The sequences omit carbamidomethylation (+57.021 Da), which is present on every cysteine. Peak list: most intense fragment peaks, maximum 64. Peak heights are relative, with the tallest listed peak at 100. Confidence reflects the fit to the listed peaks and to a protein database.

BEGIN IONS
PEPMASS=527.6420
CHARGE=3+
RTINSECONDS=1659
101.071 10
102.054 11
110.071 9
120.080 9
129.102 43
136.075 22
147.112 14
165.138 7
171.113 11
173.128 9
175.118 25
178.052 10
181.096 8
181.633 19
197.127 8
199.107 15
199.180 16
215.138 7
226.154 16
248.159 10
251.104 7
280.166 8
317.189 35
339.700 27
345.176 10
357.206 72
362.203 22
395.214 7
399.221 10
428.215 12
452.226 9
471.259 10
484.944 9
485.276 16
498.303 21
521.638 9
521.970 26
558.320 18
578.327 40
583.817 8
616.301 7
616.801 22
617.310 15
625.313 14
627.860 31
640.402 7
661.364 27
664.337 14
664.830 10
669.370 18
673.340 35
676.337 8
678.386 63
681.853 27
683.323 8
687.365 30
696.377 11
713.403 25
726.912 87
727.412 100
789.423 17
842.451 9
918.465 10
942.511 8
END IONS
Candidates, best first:
1) KPTVTIVEPGEVRR [99%]
Modifications: none
Chemical formula: C69H121N21O21
Mass error: -0.3 ppm
Share of listed intensity explained: 47%
Cleavages seen: 9 of 13
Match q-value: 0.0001
Residues the ladder does not order: T5-I6, P9-G10, E11-R13
Peak identities: 102.054 [immonium E] | 175.118 [y1] | 226.154 [b2] | 280.166 [y4^2] | 357.206 [y6^2] | 399.221 [PTVT internal] | 471.259 [y8^2] | 484.944 [y13^3] | 485.276 [y13^3 13C] | 521.638 [precursor-H2O^3] | 521.970 [precursor-NH3^3] | 578.327 [y10^2] | 627.860 [y11^2] | 640.402 [b6] | 678.386 [y12^2] | 696.377 [y6-NH3] | 713.403 [y6] | 726.912 [y13^2] | 727.412 [y13^2 13C] | 842.451 [y7]

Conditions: The biological material was derived from Mus musculus. Sample details: material: keratinocytes; genotype: Cre-inducible TurboID-MAP3K1 transgenic. Proteins were cut into peptides with trypsin. Instrument = Orbitrap Eclipse; fragmentation = HCD.